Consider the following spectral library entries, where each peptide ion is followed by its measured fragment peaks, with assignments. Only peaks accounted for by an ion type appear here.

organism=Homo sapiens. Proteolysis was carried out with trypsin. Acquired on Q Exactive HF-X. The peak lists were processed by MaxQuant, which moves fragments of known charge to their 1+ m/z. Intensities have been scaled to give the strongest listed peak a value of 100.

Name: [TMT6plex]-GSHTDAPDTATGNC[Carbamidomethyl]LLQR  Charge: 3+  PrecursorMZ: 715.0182
110.071	3	H immonium
173.092	1	internal-TA
175.119	11	y1
185.092	3	internal-PD-CO
213.087	12	internal-PD
217.082	2	internal-TD
230.170	6	whole tag
242.147	13	internal-LQ
284.124	1	internal-DAP
286.151	2	y2-NH3
287.192	1	b1
296.124	8	internal-PDT-H2O
303.177	5	y2
314.135	7	internal-PDT
332.102	1	internal-GNC[Carbamidomethyl]
374.224	5	b2
385.172	2	internal-TDAP
399.235	1	y3-NH3
416.261	6	y3
483.288	4	a3
511.283	19	b3
529.345	4	y4
584.335	2	a4
594.319	4	b4-H2O
612.330	11	b4
689.376	5	y5
709.346	20	precursor-NH3^3+
727.357	100	b5
770.400	5	a6
780.384	7	b6-H2O
786.392	1	y6-NH3
798.394	44	b6
803.419	5	y6
843.413	2	y7-NH3
860.440	21	y7
895.447	4	b7
961.488	27	y8
992.462	5	b8-H2O
1010.473	11	b8
1032.525	12	y9
1093.511	10	b9-H2O
1111.520	2	b9
1133.573	14	y10
1230.585	2	y11-H2O
1248.598	8	y11
1327.635	2	y12-H2O
1345.651	13	y12
Certainty: 0.99

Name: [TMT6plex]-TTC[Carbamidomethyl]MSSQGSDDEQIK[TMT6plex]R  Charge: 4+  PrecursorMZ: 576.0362
101.071	10	Q immonium
104.053	28	M immonium
133.043	21	C(cam) immonium
175.119	52	y1
230.170	60	whole tag
432.266	23	b2
564.302	22	a3
592.296	82	b3
723.336	27	b4
773.520	11	y4
810.369	13	b5
902.562	26	y5
1017.588	31	y6
1132.617	12	y7
1219.646	16	y8
1276.669	100	y9
1387.704	35	y10-NH3
1404.727	13	y10
1491.760	23	y11
1578.790	16	y12
Certainty: 0.99

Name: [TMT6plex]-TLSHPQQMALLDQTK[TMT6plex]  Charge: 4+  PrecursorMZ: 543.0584
101.071	7	Q immonium
104.053	4	M immonium
110.071	13	H immonium
226.119	11	internal-PQ
229.119	3	internal-LD
230.170	31	whole tag
244.093	3	internal-DQ
354.177	15	internal-PQQ
376.276	50	y1
444.303	5	b2
477.324	37	y2
485.218	4	internal-PQQM
502.773	3	b7-NH3^2+
531.334	13	b3
556.255	4	internal-PQQMA
587.373	10	y3-H2O
588.356	14	y3-NH3
605.383	10	y3
640.398	11	a4
650.384	5	b4-H2O
668.394	43	b4
668.867	4	b10^2+
702.398	4	y4-H2O
720.410	10	y4
865.510	15	a6
893.504	39	b6
993.568	15	a7
1021.563	100	b7
1124.610	13	a8
1135.580	4	b8-NH3
1152.604	60	b8
1195.647	7	a9
1206.613	4	b9-NH3
1223.641	77	b9
Certainty: 0.99